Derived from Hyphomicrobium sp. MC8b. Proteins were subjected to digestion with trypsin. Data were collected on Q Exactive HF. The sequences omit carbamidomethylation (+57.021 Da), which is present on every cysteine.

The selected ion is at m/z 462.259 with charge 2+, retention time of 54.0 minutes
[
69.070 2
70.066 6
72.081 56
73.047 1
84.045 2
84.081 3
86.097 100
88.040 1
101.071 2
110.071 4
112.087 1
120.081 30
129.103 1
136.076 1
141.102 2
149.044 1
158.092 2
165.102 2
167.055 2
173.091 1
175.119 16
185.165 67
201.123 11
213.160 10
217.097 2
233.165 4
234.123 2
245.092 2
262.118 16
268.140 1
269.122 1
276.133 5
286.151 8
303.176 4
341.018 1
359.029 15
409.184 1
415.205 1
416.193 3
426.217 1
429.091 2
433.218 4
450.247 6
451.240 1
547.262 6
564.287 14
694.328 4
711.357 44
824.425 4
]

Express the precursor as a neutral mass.
With 1.00728 as the proton mass, (m/z − 1.00728) × 2 = 922.503 Da.

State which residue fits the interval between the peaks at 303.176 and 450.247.
Gap 147.071: phenylalanine (F), residue mass 147.068.

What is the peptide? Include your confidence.
VIFNFQR
ID confidence: 99%
Alternative assignments: none

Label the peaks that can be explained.
86.10 imm. L/I | 185.17 a2 | 72.08 imm. V | 711.36 y5 | 120.08 imm. F | 175.12 y1 | 262.12 internal-FN | 564.29 y4 | 213.16 b2 | 286.15 y2-NH3 | 547.26 y4-NH3 | 450.25 y3 | 276.13 internal-FQ | 694.33 y5-NH3 | 303.18 y2 | 433.22 y3-NH3 | 158.09 y1-NH3 | 234.12 internal-FN-CO | 84.05 imm. Q-NH3 | 101.07 imm. Q | 112.09 imm. R-NH3 | 409.18 internal-FNF

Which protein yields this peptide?
Enoyl-[acyl-carrier-protein] reductase [NADH] (SAMN04488557_3440, A0A1I7NTP9, Hyphomicrobium facile), residues 213 to 219; the same sequence is also encoded elsewhere (other genes: 1).

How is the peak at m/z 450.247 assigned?
m/z 450.247, ion y3, the last 3 residues (FQR), charge 1+.

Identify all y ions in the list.
y1, y2, y3, y4 and y5.

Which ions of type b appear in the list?
b2.